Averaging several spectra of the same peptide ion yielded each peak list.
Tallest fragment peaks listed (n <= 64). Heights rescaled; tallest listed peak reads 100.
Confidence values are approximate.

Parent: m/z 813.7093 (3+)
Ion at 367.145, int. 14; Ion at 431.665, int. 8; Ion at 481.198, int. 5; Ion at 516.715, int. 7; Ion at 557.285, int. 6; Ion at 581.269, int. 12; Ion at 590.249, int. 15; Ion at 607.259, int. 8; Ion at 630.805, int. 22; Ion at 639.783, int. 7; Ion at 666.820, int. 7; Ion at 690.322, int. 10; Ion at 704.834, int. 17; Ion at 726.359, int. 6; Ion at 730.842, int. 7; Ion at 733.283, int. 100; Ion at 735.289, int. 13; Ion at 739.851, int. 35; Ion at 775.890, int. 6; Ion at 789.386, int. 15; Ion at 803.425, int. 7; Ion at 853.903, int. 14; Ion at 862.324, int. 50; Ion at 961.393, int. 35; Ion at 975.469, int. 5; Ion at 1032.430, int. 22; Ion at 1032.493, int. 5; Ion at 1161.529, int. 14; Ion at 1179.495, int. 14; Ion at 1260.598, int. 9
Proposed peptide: KLADEVFDGGEVFAVEPC[+57.0215]EDGR (0.90)
Molecular formula: C105H159N27O38S | Calculated mass: 2438.1060 Da | Intensity explained: 87% | Bonds covered: 10 of 21
Peak identities: 733.28 y6, 367.15 y6²⁺, 862.32 y7, 431.67 y7²⁺, 961.39 y8, 481.20 y8²⁺, 1032.43 y9, 516.72 y9²⁺, 1179.50 y10, 590.25 y10²⁺, 639.78 y11²⁺, 557.29 b5, 803.43 b7, 975.47 b9, 1032.49 b10, 1161.53 b11, 581.27 b11²⁺, 1260.60 b12, 630.81 b12²⁺, 739.85 b14²⁺, 789.39 b15²⁺, 853.90 b16²⁺, 730.84 b14-H2O²⁺

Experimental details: This one is from Zea mays. Ions fragmented via CID.